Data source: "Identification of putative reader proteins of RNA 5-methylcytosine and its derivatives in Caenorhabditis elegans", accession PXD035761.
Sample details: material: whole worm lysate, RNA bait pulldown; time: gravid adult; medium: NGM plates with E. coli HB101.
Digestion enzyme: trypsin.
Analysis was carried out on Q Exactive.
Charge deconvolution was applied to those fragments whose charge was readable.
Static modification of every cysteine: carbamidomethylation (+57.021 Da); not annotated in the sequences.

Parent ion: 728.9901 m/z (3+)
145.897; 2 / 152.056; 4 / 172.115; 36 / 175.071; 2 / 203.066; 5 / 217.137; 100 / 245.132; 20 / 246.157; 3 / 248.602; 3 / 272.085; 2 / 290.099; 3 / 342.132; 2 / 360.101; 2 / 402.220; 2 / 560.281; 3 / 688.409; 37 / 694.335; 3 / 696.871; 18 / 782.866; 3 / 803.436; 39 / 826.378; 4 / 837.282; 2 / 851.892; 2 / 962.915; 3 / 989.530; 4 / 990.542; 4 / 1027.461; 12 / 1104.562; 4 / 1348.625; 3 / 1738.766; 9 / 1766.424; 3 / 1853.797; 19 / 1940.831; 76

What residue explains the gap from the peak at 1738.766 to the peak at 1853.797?
Peak-to-peak difference 115.031; matches aspartate (D), residue mass 115.027.

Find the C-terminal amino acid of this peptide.
It is lysine (K).

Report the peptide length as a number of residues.
Length: 21 residues.

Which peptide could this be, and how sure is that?
MLSDSSSEDEDSVN(+0.98)GGTLGRK (prob. 99%)

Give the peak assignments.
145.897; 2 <unassigned> / 152.056; 4 <unassigned> / 172.115; 36 <unassigned> / 175.071; 2 <internal-SS> / 203.066; 5 <internal-SD> / 217.137; 100 <a2> / 245.132; 20 <b2> / 246.157; 3 <unassigned> / 248.602; 3 <unassigned> / 272.085; 2 <internal-SDS-H2O> / 290.099; 3 <internal-SDS> / 342.132; 2 <unassigned> / 360.101; 2 <internal-DED> / 402.220; 2 <y8++> / 560.281; 3 <unassigned> / 688.409; 37 <y7> / 694.335; 3 <unassigned> / 696.871; 18 <unassigned> / 782.866; 3 <unassigned> / 803.436; 39 <y8> / 826.378; 4 <y16++> / 837.282; 2 <unassigned> / 851.892; 2 <unassigned> / 962.915; 3 <unassigned> / 989.530; 4 <y10> / 990.542; 4 <y10 isotope> / 1027.461; 12 <y20++> / 1104.562; 4 <y11> / 1348.625; 3 <y13> / 1738.766; 9 <y17> / 1766.424; 3 <unassigned> / 1853.797; 19 <y18> / 1940.831; 76 <y19>

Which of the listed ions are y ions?
y7, y8, y10, y11, y13, y16, y17, y18, y19 and y20.

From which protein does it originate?
DMAP1-binding domain-containing protein (dip-2, A0A061AD00), residues 136 to 156.

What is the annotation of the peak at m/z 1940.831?
m/z 1940.831 is assigned as y19, that is, the last 19 residues (SDSSSEDEDSVNGGTLGRK), charge 1+.